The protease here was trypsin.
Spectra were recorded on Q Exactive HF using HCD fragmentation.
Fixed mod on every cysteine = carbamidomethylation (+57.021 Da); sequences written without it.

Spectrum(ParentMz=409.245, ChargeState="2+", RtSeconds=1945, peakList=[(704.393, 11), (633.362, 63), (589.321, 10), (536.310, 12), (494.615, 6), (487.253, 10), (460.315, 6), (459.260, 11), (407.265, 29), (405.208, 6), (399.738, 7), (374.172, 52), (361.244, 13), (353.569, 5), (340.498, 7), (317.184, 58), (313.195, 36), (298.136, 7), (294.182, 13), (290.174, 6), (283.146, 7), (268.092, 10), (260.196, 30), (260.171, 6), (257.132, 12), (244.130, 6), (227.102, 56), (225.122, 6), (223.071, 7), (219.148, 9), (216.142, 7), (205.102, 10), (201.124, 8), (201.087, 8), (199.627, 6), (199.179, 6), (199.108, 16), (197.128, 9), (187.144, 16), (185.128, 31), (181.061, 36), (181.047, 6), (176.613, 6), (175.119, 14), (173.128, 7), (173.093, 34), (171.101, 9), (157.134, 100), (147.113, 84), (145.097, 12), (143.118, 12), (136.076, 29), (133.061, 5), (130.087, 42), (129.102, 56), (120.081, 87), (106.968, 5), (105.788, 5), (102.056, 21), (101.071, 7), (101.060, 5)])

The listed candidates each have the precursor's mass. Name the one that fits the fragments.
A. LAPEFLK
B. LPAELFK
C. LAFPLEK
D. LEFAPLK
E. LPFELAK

It's A: LAPEFLK.

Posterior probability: 99%
What each peak is:
- y1, 147.113
- y2, 260.196
- y3, 407.265
- y4, 536.310
- y5, 633.362
- y5^2, 317.184
- y6, 704.393
- b2, 185.128
- y1-H2O, 129.102
- y1-NH3, 130.087
- a2, 157.134
- int. PE-CO, 199.108
- int. PE, 227.102
- int. PEF, 374.172
- int. PEFL, 487.253
- imm E, 102.056
- imm F, 120.081